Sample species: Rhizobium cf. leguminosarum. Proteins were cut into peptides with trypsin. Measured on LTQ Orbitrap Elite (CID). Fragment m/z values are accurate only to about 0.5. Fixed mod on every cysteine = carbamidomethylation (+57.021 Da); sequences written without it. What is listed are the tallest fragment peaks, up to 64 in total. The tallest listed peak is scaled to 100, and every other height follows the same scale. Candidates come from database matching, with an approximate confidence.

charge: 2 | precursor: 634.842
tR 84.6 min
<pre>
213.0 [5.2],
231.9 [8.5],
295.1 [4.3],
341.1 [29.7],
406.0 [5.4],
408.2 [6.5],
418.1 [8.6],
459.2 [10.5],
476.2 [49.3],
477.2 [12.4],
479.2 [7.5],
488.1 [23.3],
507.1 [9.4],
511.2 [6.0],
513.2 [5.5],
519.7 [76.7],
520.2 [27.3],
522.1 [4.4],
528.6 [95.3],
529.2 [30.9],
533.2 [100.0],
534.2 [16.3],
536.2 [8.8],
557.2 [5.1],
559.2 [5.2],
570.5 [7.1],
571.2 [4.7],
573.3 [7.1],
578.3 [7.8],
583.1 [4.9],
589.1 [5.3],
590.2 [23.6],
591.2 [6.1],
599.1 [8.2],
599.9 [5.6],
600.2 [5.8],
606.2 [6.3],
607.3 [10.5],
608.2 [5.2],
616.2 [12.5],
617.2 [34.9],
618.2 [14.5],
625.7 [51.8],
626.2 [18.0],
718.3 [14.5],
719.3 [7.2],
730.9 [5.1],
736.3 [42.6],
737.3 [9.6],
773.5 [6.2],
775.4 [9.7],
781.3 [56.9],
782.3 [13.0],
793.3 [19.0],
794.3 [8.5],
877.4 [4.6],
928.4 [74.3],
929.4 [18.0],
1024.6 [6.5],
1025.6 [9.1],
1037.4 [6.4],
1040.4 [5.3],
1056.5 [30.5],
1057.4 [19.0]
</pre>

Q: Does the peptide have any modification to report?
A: No reportable modification.

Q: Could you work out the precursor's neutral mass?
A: 1267.669 Da, where the mass equals 2 times (m/z − 1.00728).

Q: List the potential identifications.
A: LVQFFTGPFGR (prob. 99%)

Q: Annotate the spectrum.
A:
- y5, 533.2
- y9^2, 528.6
- y8, 928.4
- y7, 781.3
- precursor-H2O^2, 625.7
- y4, 476.2
- b6, 736.3
- y6-NH3 or b5-H2O, 617.2
- y9, 1056.5
- b3, 341.1
- b4, 488.1
- y9 M+1, 1057.4
- b7, 793.3
- y8 M+1, 929.4
- y5 M+1, 534.2
- b6-H2O, 718.3
- y7 M+1, 782.3
- y6-H2O, 616.2
- y4 M+1, 477.2
- a5, 607.3
- y4-NH3, 459.2
- b7-H2O, 775.4
- b6 M+1, 737.3
- y2, 231.9
- b7 M+1, 794.3
- y10^2, 578.3
- b9, 1037.4
- b2, 213.0

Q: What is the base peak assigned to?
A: The ion at m/z 533.2 is y5, corresponding to the last 5 residues (GPFGR), charge 1+.

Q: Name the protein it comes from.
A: Conjugal transfer protein TrbC (BMW22_26825, A0A1L3ZHT1, Rhizobium leguminosarum), residues 64 to 74 (shared; other genes: 6).

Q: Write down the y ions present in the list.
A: y2, y4, y5, y7, y8, y9 and y10.